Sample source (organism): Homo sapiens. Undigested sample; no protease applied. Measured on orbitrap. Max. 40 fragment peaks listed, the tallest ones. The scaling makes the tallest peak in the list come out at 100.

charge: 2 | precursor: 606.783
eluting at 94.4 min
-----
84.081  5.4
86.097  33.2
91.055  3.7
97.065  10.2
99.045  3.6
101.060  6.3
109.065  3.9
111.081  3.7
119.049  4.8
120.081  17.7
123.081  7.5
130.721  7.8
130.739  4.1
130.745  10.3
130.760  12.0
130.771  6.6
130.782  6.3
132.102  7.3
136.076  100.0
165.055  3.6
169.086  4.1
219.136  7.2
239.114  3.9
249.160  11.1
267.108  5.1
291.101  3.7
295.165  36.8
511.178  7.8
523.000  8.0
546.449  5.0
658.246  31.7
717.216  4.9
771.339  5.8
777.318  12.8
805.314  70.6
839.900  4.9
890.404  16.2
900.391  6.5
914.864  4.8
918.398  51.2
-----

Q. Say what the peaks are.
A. [(132.102, "y1+ +I"), (295.165, "y2+ +Y"), (267.108, "b2+ +HE"), (511.178, "b4+ +ED"), (658.246, "b5+ +F"), (805.314, "b6+ +F"), (918.398, "b7+ +L"), (900.391, "b7-H2O+"), (239.114, "a2+"), (777.318, "a6+"), (890.404, "a7+"), (86.097, "immonium L/I"), (120.081, "immonium F"), (136.076, "immonium Y")]

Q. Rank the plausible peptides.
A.
- HEEDFFLYI | 0.99

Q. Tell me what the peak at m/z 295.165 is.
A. Identity of m/z 295.165: y2+ - the last 2 residues (YI), charge 1+.

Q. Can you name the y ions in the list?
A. y1 and y2.